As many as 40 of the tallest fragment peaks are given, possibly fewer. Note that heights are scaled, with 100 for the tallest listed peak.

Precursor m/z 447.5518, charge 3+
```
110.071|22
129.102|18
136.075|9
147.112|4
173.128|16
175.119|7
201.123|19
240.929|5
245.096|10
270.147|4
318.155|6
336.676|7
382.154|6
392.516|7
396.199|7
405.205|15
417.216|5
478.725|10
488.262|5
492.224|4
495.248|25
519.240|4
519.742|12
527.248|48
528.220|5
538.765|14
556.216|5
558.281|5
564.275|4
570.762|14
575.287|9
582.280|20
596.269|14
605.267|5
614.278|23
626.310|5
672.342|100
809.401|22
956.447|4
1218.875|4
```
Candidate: ISSPM[+15.9949]HPSAGGQR
Estimated probability: 0.99
Molecular formula: C54H89N19O19S
From protein: Transcription elongation factor SPT5 (SUPT5H, O00267)
Position in protein: 669-681
Organism: Homo sapiens
Measured neutral mass: 1339.634 Da
Residues whose order the peaks leave open: none
Annotated peaks:
```
110.071|22 (immonium H)
129.102|18 (none)
136.075|9 (none)
147.112|4 (none)
173.128|16 (a2)
175.119|7 (y1)
201.123|19 (b2)
240.929|5 (none)
245.096|10 (PM[+15.9949] internal)
270.147|4 (b3-H2O)
318.155|6 (none)
336.676|7 (y7++)
382.154|6 (PM[+15.9949]H internal)
392.516|7 (none)
396.199|7 (y8-H2O++)
405.205|15 (y8++)
417.216|5 (y4)
478.725|10 (y9++)
488.262|5 (y5)
492.224|4 (none)
495.248|25 (y10-CH4SO++)
519.240|4 (none)
519.742|12 (b11++)
527.248|48 (y10++)
528.220|5 (none)
538.765|14 (y11-CH4SO++)
556.216|5 (none)
558.281|5 (none)
564.275|4 (none)
570.762|14 (y11++)
575.287|9 (y6)
582.280|20 (y12-CH4SO++)
596.269|14 (none)
605.267|5 (y12-H2O++)
614.278|23 (y12++)
626.310|5 (none)
672.342|100 (y7)
809.401|22 (y8)
956.447|4 (y9)
1218.875|4 (none)
```

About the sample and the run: Taxon: Homo sapiens. The proteins were cleaved with trypsin. Ions fragmented via HCD.